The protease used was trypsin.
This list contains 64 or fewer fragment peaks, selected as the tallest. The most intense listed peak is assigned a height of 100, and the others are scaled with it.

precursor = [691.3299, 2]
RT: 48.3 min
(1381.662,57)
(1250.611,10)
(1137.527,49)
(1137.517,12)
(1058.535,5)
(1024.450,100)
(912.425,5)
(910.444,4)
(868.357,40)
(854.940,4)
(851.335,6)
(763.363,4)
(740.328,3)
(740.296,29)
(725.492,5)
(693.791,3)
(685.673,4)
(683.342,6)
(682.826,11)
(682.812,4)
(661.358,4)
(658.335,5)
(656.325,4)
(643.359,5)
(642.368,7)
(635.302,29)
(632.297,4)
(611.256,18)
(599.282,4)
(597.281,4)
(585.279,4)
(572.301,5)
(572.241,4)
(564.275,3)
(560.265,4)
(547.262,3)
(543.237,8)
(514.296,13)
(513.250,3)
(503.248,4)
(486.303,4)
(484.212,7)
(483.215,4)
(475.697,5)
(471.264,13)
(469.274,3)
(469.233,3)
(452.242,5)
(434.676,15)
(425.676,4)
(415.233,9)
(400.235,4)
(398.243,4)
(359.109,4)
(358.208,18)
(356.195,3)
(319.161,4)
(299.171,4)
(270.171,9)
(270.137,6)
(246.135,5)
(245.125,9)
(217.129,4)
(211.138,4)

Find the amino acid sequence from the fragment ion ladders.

With a charge of 2+, the precursor at m/z 691.3299 amounts to 1380.645 Da as a neutral molecule.

Beginning at water plus a proton (19.018), read the y ions from the C-terminus:
y 611.256: +592.238 = a gap, left open
y 740.296: +129.040 = E
y 868.357: +128.061 = Q
y 1024.450: +156.093 = maybe R, or G + V; order not shown
y 1137.527: +113.077 = L/I
y 1250.611: +113.084 = L/I
MH+ - last y ion: 131.04 = M

Start at 1.007 (a proton) and follow the b series from the N-terminus:
b 358.208: +357.201 = a gap, left open
b 415.233: +57.025 = G
b 514.296: +99.063 = V
b 642.368: +128.072 = Q

Result: MLLGVQE[gap 592.238], incomplete where a mass is shown. Leu and Ile weigh the same, so both are written L.

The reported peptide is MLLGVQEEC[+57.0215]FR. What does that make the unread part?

592.238 Da is EC[+57.0215]FR, whose residues add up to 592.243.
The peptide's calculated mass is 1380.653 Da.

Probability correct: 99%
Peak assignments: y8 1024.450, y9 1137.527, y6 868.357, y5 740.296, b3 358.208, y4 611.256, y6^2 434.676, b5 514.296, parent-NH3^2 682.826, y10 1250.611, b4 415.233, y7^2 484.212, b6 642.368, y6-NH3 851.335, y7-NH3^2 475.697, y6-H2O^2 425.676, a5 486.303, y9-H2O^2 560.265